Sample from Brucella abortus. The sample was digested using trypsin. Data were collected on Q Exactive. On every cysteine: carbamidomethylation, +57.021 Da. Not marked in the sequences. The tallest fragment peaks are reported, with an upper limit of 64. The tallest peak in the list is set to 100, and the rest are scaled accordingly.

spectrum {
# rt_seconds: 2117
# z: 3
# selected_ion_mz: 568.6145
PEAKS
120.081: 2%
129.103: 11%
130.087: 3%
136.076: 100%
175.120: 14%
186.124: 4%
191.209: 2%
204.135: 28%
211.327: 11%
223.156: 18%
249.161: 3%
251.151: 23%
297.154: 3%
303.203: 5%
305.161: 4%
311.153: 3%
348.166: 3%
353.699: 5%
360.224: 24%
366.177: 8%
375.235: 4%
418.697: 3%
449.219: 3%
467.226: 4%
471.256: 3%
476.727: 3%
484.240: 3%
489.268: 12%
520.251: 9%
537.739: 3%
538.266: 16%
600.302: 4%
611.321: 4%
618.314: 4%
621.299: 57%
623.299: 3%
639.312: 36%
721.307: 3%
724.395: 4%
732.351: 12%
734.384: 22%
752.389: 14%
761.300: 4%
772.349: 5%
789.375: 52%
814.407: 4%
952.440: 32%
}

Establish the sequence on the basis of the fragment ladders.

In neutral form, the 3+ precursor at m/z 568.6145 has a mass of 1702.822 Da.

Reading from the C-terminal end, the y series starts at water plus a proton (19.018):
y2 204.135: +185.117 = a gap consistent with G + K
y3 303.203: +99.068 = V
y4 360.224: +57.021 = G
y5 489.268: +129.044 = E
y6 618.314: +129.046 = E
y7 732.351: +114.037 = N
y8 789.375: +57.024 = G
y9 952.440: +163.065 = Y
How far from the last y ion to MH+? 751.39 = a gap (residues unknown)

b fragments, read from the N-terminus, starting with one proton (1.007):
b2 251.151: +250.144 = a gap consistent with H + L/I
b3 366.177: +115.026 = D
b4 467.226: +101.049 = T
b5 538.266: +71.040 = A
b6 639.312: +101.046 = T
b7 752.389: +113.077 = L/I

So far the sequence reads [gap 250.144]DTATLYGNEEGV[gap 185.117], with masses in place of the unread parts. L stands for leucine or isoleucine, which have the same mass.

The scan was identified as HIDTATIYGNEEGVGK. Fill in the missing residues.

The gap of 250.144 is HI, calculated 250.143.
The gap of 185.117 is GK, calculated 185.116.
Its calculated mass is 1702.816 Da, and the precursor gives 1702.822.

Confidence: near certain
Interpreted peaks: 129.103 (y1-H2O), 130.087 (y1-NH3), 136.076 (immonium Y), 186.124 (y2-H2O), 204.135 (y2), 223.156 (a2), 251.151 (b2), 303.203 (y3), 311.153 (b6-H2O²⁺), 348.166 (b3-H2O), 360.224 (y4), 366.177 (b3), 449.219 (b4-H2O), 467.226 (b4), 471.256 (y5-H2O), 476.727 (y9²⁺), 489.268 (y5), 520.251 (b5-H2O), 538.266 (b5), 600.302 (y6-H2O), 618.314 (y6), 621.299 (b6-H2O), 639.312 (b6), 724.395 (a7), 732.351 (y7), 734.384 (b7-H2O), 752.389 (b7), 772.349 (y8-NH3), 789.375 (y8), 952.440 (y9)